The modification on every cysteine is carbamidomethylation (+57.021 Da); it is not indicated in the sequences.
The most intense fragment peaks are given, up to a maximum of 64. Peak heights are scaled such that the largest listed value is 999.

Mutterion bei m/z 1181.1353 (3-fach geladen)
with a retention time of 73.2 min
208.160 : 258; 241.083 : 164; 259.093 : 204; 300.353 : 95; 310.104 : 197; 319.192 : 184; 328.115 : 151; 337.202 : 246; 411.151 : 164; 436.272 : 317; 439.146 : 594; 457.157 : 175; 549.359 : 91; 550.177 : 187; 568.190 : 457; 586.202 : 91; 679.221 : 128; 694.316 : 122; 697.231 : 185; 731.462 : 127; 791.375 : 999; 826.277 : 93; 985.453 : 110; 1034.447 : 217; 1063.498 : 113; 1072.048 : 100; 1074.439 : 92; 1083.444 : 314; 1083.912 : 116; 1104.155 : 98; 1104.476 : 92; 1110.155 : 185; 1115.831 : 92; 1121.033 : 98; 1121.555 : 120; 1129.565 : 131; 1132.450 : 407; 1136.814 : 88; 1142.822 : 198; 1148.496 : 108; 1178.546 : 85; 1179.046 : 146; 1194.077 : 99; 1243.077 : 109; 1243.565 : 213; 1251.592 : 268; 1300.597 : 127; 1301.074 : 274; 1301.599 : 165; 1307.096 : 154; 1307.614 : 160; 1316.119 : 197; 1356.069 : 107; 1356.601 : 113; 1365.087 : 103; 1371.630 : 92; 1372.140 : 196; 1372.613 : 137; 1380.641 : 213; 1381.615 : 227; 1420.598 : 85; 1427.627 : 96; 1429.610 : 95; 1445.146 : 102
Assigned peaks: 208.16: y2 +GK(+4), 337.20: y3 +E, 436.27: y4 +V, 549.36: y5 +I, 1063.50: y17^2, 1121.03: y18^2 +D, 1178.55: y19^2 +D, 1243.08: y20^2 +E, 1300.60: y21^2 +D, 1365.09: y22^2 +E, 1429.61: y23^2 +E, 259.09: b2 +EE, 319.19: y3-H2O, 731.46: y7-H3PO4, 1072.05: y18-H3PO4^2, 1129.57: y19-H3PO4^2, 1194.08: y20-H3PO4^2, 1251.59: y21-H3PO4^2, 1316.12: y22-H3PO4^2, 1356.07: y22-H2O^2, 1356.60: y22-NH3^2, 1380.64: y23-H3PO4^2, 1420.60: y23-H2O^2, 1445.15: y24-H3PO4^2, 241.08: b2-H2O, 328.12: b3-H3PO4, 457.16: b4-H3PO4, 586.20: b5-H3PO4, 1148.50: p-H3PO4^3, 1179.05: y19^2 M+1
Sequence: EES(ph)EEEEDEDDEEEEEEEK(+4)EK(+4)S(ph)LIVEGK(+4)
Assignment confidence: confident, 99%
Could also be: none
Calculated mass: 3540.3878 Da
Precursor error: -1.1 ppm
Intensity explained: 38%
Backbone bonds with an ion: 12 of 27
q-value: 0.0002
Source protein: Protein DEK (DEK, P35659)
Measured neutral mass: 3540.384 Da

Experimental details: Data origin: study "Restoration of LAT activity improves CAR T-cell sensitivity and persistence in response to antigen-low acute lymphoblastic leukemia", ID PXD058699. The material is from Homo sapiens. The sample: strain: Jurkat (CD22BBz CAR clone) co-incubated with NALM6; material: cells; time: 15 min co-incubation; extract: phosphopeptides (TiO2 and Fe-NTA enrichment); fraction: high pH fraction 6. The sample was digested using trypsin. For these measurements the instrument was Q Exactive HF-X and fragmentation was done by HCD.